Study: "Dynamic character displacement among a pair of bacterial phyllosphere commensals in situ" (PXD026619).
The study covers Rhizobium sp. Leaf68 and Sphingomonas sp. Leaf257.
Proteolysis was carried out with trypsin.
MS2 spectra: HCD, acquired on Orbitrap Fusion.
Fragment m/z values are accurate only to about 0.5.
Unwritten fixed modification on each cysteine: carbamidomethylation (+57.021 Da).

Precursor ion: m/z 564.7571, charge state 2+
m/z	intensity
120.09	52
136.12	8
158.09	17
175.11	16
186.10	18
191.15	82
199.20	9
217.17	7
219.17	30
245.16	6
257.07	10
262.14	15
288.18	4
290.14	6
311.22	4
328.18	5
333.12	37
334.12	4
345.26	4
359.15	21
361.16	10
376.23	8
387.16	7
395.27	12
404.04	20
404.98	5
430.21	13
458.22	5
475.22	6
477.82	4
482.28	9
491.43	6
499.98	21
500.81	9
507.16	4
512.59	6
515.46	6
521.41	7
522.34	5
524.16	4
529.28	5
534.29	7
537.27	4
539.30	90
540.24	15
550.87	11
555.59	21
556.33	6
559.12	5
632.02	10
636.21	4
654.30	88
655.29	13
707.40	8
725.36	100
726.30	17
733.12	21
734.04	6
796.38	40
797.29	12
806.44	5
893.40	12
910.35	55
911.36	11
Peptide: AFNAADGSGYR [0.99]
Modifications: none
Elemental formula: C48H69N15O17
Monoisotopic mass: 1127.4996 Da
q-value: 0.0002
Observed mass: 1127.500 Da
Stretches of unproven order: G9-Y10
Assigned peaks:
Imm-F 120.09
Imm-Y 136.12
y1-NH3 158.09
y1 175.11
a2 191.15
b2 219.17
b3 333.12
a4 376.23
b4-NH3 387.16
y3 395.27
b5-NH3 458.22
b5 475.22
y4 482.28
y10^2+ 529.28
y5 539.30
y5 13C 540.24
precursor-H2O^2+ 555.59
y6-H2O 636.21
y6 654.30
y6 13C 655.29
y7-H2O 707.40
y7 725.36
y7 13C 726.30
y8 796.38
y8 13C 797.29
y9-NH3 893.40
y9 910.35
y9 13C 911.36